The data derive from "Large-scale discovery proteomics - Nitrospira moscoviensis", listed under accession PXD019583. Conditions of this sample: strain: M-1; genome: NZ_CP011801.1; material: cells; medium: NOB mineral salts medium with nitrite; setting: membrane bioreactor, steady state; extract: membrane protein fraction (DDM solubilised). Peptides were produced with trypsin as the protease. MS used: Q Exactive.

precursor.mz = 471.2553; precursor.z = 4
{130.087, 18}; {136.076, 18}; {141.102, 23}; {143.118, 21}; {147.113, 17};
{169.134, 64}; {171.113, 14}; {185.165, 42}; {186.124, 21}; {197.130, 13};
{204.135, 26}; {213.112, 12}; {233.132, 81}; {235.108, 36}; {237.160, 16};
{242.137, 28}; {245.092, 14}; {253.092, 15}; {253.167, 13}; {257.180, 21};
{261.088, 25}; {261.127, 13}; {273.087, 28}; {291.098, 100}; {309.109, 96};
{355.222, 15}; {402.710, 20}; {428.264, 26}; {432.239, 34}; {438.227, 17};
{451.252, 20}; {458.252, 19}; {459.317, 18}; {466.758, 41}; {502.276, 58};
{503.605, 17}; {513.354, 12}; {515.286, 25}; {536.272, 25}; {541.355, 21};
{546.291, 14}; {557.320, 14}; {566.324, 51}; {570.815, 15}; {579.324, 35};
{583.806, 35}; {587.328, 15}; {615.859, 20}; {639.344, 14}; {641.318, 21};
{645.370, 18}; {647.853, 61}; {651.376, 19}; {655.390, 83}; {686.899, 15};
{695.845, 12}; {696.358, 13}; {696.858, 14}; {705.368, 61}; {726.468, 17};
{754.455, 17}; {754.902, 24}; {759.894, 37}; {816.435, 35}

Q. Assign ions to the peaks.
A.
147.11,y1 +K
204.14,y2 +G
645.37,y6
579.32,y10(2+)
647.85,y11(2+) +H
432.24,y11(3+)
705.37,y12(2+) +D
754.90,y13(2+) +V
503.61,y13(3+)
261.13,b2 +M[Oxidation]I
130.09,y1-NH3
186.12,y2-H2O
570.82,y10-NH3(2+)
639.34,y11-NH3(2+)
696.36,y12-H2O(2+)
696.86,y12-NH3(2+)
197.13,b2-CH4SO
233.13,a2
466.76,precursor-H2O(4+)

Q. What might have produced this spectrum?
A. M[Oxidation]ILVDHQIRDAVRDGK
Match probability: 0.99

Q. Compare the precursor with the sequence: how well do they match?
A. The m/z should be 471.2545 in theory, so the error is +1.6 ppm.

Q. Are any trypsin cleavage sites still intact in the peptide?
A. 2 missed, following R9 and R13.